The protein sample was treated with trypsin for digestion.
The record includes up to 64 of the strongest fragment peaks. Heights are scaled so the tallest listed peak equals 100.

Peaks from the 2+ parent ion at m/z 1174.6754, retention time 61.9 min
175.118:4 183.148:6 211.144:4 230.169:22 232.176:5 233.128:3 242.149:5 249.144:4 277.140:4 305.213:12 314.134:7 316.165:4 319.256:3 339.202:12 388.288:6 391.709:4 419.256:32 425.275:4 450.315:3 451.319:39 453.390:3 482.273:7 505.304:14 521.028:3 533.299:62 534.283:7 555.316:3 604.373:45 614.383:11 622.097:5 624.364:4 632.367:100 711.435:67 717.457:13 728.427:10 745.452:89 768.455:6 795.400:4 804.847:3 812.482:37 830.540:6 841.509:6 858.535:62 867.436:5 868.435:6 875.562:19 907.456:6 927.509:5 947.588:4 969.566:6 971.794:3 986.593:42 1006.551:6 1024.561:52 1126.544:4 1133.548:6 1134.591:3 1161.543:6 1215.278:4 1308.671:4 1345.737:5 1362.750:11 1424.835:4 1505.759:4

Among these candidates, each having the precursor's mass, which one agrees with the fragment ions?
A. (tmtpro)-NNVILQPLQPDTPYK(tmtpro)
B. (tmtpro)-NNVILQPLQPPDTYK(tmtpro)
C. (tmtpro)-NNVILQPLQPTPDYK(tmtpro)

The answer is (tmtpro)-NNVILQPLQPDTPYK(tmtpro), option A.

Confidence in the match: confident, 99%
Fragment matches: 451.319 y1, 614.383 y2, 711.435 y3, 812.482 y4, 927.509 y5, 1024.561 y6, 1362.750 y9, 419.256 b1, 533.299 b2, 632.367 b3, 745.452 b4, 858.535 b5, 986.593 b6, 1006.551 y6-H2O, 1345.737 y9-NH3, 728.427 b4-NH3, 841.509 b5-NH3, 969.566 b6-NH3, 505.304 a2, 604.373 a3, 717.457 a4, 830.540 a5, 183.148 int(PL-CO), 211.144 int(PL), 242.149 int(LQ), 314.134 int(PDT), 339.202 int(LQP), 305.213 intact tag